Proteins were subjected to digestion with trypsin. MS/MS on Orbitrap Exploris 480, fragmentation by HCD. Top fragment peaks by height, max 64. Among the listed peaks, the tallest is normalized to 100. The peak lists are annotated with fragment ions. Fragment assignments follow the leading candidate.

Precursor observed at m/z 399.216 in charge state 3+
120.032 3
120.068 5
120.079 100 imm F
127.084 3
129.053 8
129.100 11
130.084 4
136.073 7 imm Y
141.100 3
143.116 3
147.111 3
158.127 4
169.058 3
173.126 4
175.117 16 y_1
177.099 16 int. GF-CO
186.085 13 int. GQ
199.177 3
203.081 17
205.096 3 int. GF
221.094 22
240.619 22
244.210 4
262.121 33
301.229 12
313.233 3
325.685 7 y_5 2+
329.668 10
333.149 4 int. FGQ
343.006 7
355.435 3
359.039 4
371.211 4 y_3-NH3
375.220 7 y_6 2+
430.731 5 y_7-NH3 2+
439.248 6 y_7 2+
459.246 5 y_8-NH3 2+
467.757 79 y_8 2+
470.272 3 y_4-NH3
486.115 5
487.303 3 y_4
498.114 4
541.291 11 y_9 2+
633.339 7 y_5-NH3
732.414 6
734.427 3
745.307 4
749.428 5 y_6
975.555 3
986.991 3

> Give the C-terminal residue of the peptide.
R, that is, arginine.

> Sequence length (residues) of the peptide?
Peptide length = 11 residues.

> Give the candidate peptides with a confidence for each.
GGFGQVYVGRR, probability 0.99